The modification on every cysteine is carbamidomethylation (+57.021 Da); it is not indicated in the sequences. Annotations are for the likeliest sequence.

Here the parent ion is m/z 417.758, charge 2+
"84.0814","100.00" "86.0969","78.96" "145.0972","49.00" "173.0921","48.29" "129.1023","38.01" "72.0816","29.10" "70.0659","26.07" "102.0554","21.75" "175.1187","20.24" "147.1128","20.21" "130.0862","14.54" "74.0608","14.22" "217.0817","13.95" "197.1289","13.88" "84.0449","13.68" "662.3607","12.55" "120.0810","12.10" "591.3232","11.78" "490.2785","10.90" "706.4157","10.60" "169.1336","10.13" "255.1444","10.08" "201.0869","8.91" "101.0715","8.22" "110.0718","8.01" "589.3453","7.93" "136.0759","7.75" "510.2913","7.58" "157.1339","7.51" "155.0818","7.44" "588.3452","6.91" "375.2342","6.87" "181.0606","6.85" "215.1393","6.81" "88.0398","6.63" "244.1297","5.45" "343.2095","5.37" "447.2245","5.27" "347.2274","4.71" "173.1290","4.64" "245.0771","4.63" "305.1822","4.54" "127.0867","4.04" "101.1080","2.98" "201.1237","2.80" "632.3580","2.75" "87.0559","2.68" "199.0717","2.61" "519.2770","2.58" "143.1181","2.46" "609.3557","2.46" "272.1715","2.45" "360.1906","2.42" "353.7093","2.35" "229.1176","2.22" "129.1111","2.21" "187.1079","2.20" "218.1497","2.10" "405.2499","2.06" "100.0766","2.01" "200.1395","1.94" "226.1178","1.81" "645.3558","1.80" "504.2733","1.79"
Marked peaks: 147.1128 (y1 +K), 347.2274 (y3 +SL), 510.2913 (y4 +Y), 609.3557 (y5 +V), 305.1822 (y5²⁺), 706.4157 (y6 +P), 353.7093 (y6²⁺), 129.1023 (y1-H2O), 130.0862 (y1-NH3), 101.1080 (a1), 360.1906 (int PVY), 447.2245 (int PVYS), 70.0659 (immonium P), 72.0816 (immonium V), 84.0814 (immonium K-NH3), 86.0969 (immonium L/I), 136.0759 (immonium Y)
Best match: KPVYSLK (very likely)
Elemental formula: C40H67N9O10
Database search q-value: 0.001
Protein match: NAD(P)H-quinone oxidoreductase subunit O, chloroplastic (LOC100500669, C6T2F5)
Organism: Glycine max
Measured neutral mass: 833.501 Da
Order not shown by the fragments: S5-L6

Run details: The biological source of the sample is Glycine max. Sample details: material: leaf; setting: growth chamber, vermiculite; time: 28 days after planting. The enzyme used for digestion was trypsin. MS instrument: Q Exactive HF.